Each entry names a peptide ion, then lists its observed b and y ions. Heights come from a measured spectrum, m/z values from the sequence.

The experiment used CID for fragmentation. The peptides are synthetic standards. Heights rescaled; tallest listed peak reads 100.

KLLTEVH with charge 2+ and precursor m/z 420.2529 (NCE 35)
711.404 ... 100.0 = y6; 684.429 ... 51.0 = b6; 598.320 ... 83.7 = y5; 585.361 ... 40.8 = b5; 485.235 ... 24.5 = y4
456.318 ... 4.1 = b4; 384.188 ... 12.2 = y3; 356.205 ... 4.1 = y6 2+; 355.270 ... 8.2 = b3; 342.718 ... 2.0 = b6 2+
299.663 ... 2.0 = y5 2+; 255.145 ... 51.0 = y2; 242.186 ... 14.3 = b2; 156.077 ... 42.8 = y1

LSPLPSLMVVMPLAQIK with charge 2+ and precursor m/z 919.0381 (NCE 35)
1690.963 ... 8.0 = b16; 1577.879 ... 6.0 = b15; 1539.900 ... 4.0 = y14; 1449.821 ... 3.0 = b14; 1426.816 ... 63.0 = y13
1378.784 ... 3.0 = b13; 1329.763 ... 5.0 = y12; 1242.731 ... 8.0 = y11; 1168.647 ... 19.0 = b11; 1129.647 ... 36.0 = y10
1037.606 ... 24.0 = b10; 998.607 ... 33.0 = y9; 938.538 ... 12.0 = b9; 899.538 ... 33.0 = y8; 862.496 ... 16.0 = y16 2+
839.470 ... 10.0 = b8; 818.980 ... 100.0 = y15 2+; 800.470 ... 45.0 = y7; 770.454 ... 10.0 = y14 2+; 713.912 ... 45.0 = y13 2+
708.429 ... 16.0 = b7; 669.429 ... 30.0 = y6; 665.385 ... 3.0 = y12 2+; 621.869 ... 1.0 = y11 2+; 595.345 ... 4.0 = b6
572.377 ... 2.0 = y5; 508.313 ... 7.0 = b5; 499.807 ... 3.0 = y9 2+; 459.293 ... 4.0 = y4; 411.260 ... 12.0 = b4
388.255 ... 3.0 = y3; 298.176 ... 4.0 = b3

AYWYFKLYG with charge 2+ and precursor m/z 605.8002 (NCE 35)
1135.561 ... 2.0 = b8; 976.493 ... 94.0 = y7; 972.498 ... 90.0 = b7; 859.414 ... 14.0 = b6; 790.413 ... 88.0 = y6
731.319 ... 25.0 = b5; 627.350 ... 56.0 = y5; 584.250 ... 54.0 = b4; 570.282 ... 28.0 = y8 2+; 568.284 ... 67.0 = b8 2+
488.750 ... 100.0 = y7 2+; 486.753 ... 9.0 = b7 2+; 480.282 ... 44.0 = y4; 430.211 ... 2.0 = b6 2+; 421.187 ... 33.0 = b3
395.710 ... 2.0 = y6 2+; 352.187 ... 7.0 = y3; 239.103 ... 23.0 = y2; 235.108 ... 21.0 = b2

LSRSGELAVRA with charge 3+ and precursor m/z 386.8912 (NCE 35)
814.442 ... 1.0 = b8; 743.405 ... 8.0 = b7; 630.321 ... 45.0 = b6; 535.309 ... 1.0 = b10 2+; 529.346 ... 25.0 = y5
523.291 ... 61.0 = y10 2+; 501.278 ... 3.0 = b5; 479.775 ... 15.0 = y9 2+; 444.257 ... 4.0 = b4; 416.262 ... 100.0 = y4
407.725 ... 14.0 = b8 2+; 372.206 ... 26.0 = b7 2+; 358.208 ... 53.0 = y7 2+; 357.224 ... 11.0 = b3; 345.224 ... 61.0 = y3
315.664 ... 22.0 = b6 2+; 265.176 ... 25.0 = y5 2+; 246.156 ... 7.0 = y2; 208.634 ... 9.0 = y4 2+; 201.123 ... 2.0 = b2
173.116 ... 2.0 = y3 2+